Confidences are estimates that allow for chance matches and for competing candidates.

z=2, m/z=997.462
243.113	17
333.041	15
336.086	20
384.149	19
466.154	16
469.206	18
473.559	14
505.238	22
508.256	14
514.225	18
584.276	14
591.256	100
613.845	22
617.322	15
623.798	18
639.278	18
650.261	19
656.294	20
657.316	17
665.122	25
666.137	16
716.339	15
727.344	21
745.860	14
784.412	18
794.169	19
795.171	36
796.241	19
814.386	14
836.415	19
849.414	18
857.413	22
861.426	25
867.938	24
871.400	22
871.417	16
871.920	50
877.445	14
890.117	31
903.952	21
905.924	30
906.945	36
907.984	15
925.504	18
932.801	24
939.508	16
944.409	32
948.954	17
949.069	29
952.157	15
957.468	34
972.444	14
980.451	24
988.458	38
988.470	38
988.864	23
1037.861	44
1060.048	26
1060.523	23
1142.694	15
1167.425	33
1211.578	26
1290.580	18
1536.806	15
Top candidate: PSGQSGAAASESLFISNHAY (confidence 90%)
PTMs: none; Formula: C86H128N24O31; Monoisotopic mass: 1992.9177 Da; Explained intensity: 21%; Bonds covered: 9 of 19; Protein: Fructose-bisphosphate aldolase A (Aldoa, P05064); Species: Mus musculus; Residues the ladder does not order: S2-G6, E11-F14, S16-H18
Fragment ions:
mz,ion
591.256,y5
988.458,precursor-H2O(2+)
906.945,b19(2+)
727.344,b9
656.294,b8
1290.580,b14
514.225,b6
639.278,b8-NH3
948.954,y19(2+)
871.417,b18(2+)
814.386,b10

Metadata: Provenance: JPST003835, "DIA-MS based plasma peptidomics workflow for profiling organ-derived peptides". The biological material was derived from Mus musculus. Sample conditions: material: muscle; extract: endogenous peptide extract. Digestion: none; peptides measured without protease treatment. Mass spectrometer: timsTOF HT.